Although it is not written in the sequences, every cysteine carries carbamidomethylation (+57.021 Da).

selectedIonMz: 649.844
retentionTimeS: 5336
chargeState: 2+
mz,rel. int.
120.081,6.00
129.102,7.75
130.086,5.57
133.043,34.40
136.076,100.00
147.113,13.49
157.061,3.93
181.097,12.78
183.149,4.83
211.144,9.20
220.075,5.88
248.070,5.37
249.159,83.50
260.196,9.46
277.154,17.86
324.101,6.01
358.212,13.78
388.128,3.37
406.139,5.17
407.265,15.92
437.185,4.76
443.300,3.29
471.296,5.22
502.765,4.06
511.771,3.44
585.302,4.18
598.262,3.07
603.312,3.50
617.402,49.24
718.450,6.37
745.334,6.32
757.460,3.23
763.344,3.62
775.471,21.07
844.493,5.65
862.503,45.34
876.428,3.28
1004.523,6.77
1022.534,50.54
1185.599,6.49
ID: LYCSGTPLFLK
Estimated confidence: confident
Modified residues: only the fixed ones | Chemical formula: C61H95N13O16S | Matched intensity: 92% | Bonds covered: 9 of 10 | Residues the ladder does not order: P7-L8
Fragment assignments: imm(F) 120.081, y1-H2O 129.102, y1-NH3 130.086, imm(C(cam)) 133.043, imm(Y) 136.076, y1 147.113, internal PL-CO 183.149, internal PL 211.144, internal CS-CO 220.075, internal CS 248.070, a2 249.159, y2 260.196, b2 277.154, internal YC 324.101, internal PLF 358.212, internal CSGT 406.139, y3 407.265, b3 437.185, internal PLFL 471.296, y9-H2O 2+ 502.765, y9 2+ 511.771, y5 617.402, y6 718.450, y7-H2O 757.460, y7 775.471, y8-H2O 844.493, y8 862.503, y9-H2O 1004.523, y9 1022.534, y10 1185.599

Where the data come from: The origin of the sample is Bos taurus. Sample details: material: rod outer segment membranes. Digestion protease: trypsin. Instrument: Orbitrap Exploris 480 (fragmentation by HCD).